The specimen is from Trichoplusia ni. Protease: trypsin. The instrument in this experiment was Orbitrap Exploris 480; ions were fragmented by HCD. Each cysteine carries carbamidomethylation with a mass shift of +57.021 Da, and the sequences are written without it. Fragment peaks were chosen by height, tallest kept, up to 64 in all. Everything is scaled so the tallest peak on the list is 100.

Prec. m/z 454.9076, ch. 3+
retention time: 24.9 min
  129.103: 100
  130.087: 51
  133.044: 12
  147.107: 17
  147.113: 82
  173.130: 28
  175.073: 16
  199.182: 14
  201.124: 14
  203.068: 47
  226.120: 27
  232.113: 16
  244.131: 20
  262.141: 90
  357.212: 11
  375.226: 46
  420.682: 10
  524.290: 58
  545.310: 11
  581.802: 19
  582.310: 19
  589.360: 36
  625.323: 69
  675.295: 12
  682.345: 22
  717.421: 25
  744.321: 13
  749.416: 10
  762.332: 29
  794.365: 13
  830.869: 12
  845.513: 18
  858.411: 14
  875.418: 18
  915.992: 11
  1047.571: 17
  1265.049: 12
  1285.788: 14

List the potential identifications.
1. ISDSDKQTILDK: 99%

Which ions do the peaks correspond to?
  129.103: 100 y1-H2O
  130.087: 51 y1-NH3
  133.044: 12 unknown
  147.107: 17 unknown
  147.113: 82 y1
  173.130: 28 a2
  175.073: 16 internal SD-CO
  199.182: 14 unknown
  201.124: 14 b2
  203.068: 47 internal SD
  226.120: 27 unknown
  232.113: 16 unknown
  244.131: 20 y2-H2O
  262.141: 90 y2
  357.212: 11 y3-H2O
  375.226: 46 y3
  420.682: 10 unknown
  524.290: 58 y9++
  545.310: 11 unknown
  581.802: 19 y10++
  582.310: 19 y10++ 13C
  589.360: 36 y5
  625.323: 69 y11++
  675.295: 12 unknown
  682.345: 22 unknown
  717.421: 25 y6
  744.321: 13 unknown
  749.416: 10 unknown
  762.332: 29 unknown
  794.365: 13 unknown
  830.869: 12 unknown
  845.513: 18 y7
  858.411: 14 unknown
  875.418: 18 b8
  915.992: 11 unknown
  1047.571: 17 y9
  1265.049: 12 unknown
  1285.788: 14 unknown